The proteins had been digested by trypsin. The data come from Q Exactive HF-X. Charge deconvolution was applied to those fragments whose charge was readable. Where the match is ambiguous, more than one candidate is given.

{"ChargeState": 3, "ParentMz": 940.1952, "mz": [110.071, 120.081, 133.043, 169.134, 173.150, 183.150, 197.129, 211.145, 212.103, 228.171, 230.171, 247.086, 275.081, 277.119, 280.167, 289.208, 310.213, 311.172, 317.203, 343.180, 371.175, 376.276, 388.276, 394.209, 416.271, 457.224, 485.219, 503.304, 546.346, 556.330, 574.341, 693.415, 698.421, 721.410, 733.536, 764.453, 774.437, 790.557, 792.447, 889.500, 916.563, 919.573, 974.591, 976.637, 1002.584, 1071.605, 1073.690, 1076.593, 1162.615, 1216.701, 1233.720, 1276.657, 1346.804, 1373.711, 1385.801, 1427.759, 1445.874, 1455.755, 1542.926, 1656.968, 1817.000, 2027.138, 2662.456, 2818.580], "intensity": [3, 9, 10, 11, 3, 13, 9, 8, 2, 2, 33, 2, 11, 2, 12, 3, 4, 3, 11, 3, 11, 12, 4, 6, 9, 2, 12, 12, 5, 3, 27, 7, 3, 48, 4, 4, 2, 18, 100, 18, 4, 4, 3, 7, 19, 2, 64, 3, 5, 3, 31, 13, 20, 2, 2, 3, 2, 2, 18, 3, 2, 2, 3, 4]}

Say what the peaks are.
376.276 = y1 +K[TMT6plex] | 733.536 = y2 +K[TMT6plex] | 790.557 = y3 +G | 976.637 = y4 +W | 1073.690 = y5 +P | 1233.720 = y6 +C[Carbamidomethyl] | 1346.804 = y7 +L | 1445.874 = y8 +V | 1542.926 = y9 +P | 1656.968 = y10 +N | 1817.000 = y11 +C[Carbamidomethyl] | 2027.138 = y13 +PI | 317.203 = b1 +[TMT6plex]-S | 416.271 = b2 +V | 503.304 = b3 +S | 574.341 = b4 +A | 721.410 = b5 +F | 792.447 = b6 +A | 889.500 = b7 +P | 1002.584 = b8 +I | 1162.615 = b9 +C[Carbamidomethyl] | 1276.657 = b10 +N | 1373.711 = b11 +P | 1216.701 = y6-NH3 | 556.330 = b4-H2O | 774.437 = b6-H2O | 1455.755 = b12-NH3 | 289.208 = a1 | 388.276 = a2 | 546.346 = a4 | 693.415 = a5 | 764.453 = a6 | 974.591 = a8 | 2818.580 = precursor | 169.134 = internal PV-CO | 183.150 = internal PI-CO | 197.129 = internal PV | 211.145 = internal PI | 212.103 = internal NP | 247.086 = internal C[Carbamidomethyl]N-CO | 275.081 = internal C[Carbamidomethyl]N | 310.213 = internal PVL | 311.172 = internal NPV | 371.175 = internal PIC[Carbamidomethyl] | 485.219 = internal PIC[Carbamidomethyl]N | 698.421 = internal PWGK[TMT6plex] | 120.081 = imm F | 133.043 = imm C(cam) | 230.171 = cleaved tag

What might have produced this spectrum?
- [TMT6plex]-SVSAFAPIC[Carbamidomethyl]NPVLC[Carbamidomethyl]PWGK[TMT6plex]K[TMT6plex] 99%

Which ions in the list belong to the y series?
y1, y2, y3, y4, y5, y6, y7, y8, y9, y10, y11 and y13.

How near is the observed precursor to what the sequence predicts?
Since the calculated m/z is 940.1954, the error works out to -0.2 ppm.